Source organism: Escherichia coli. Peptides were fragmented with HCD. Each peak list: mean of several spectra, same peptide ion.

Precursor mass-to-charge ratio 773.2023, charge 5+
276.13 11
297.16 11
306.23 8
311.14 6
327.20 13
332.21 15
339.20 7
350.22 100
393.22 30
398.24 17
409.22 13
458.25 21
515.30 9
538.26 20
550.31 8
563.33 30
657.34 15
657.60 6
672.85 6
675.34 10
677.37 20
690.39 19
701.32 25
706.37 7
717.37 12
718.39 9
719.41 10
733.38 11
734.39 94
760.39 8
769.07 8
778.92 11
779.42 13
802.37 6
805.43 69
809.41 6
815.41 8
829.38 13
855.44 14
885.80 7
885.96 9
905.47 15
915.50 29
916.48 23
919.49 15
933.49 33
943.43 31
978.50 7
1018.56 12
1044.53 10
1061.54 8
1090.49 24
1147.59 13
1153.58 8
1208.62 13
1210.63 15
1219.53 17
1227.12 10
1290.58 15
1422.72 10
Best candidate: VLHPLPRVDEIATDVDKTPHAWYFQQAGNGIFAR
Probability: 90%
Alternative assignments: nothing close
Monoisotopic mass: 3860.9751 Da
Matched intensity: 49%
Bonds covered: 11 of 33
Protein: Aspartate carbamoyltransferase catalytic subunit (pyrB, P0A786)
Protein positions: 264-297
Fragment matches: y3 = 393.22, y5 = 563.33, y6 = 677.37, y7 = 734.39, y8 = 805.43, y9 = 933.49, y10 = 1061.54, y11 = 1208.62, y20(2+) = 1153.58, b3 = 350.22, b14(2+) = 778.92, b16(2+) = 885.96, y7-NH3 = 717.37, y10-NH3 = 1044.53, b3-H2O = 332.21, int(FQ) = 276.13, int(YF) = 311.14, int(KTP) = 327.20, int(PHAWYF) = 802.37, b14(2+) M+1 = 779.42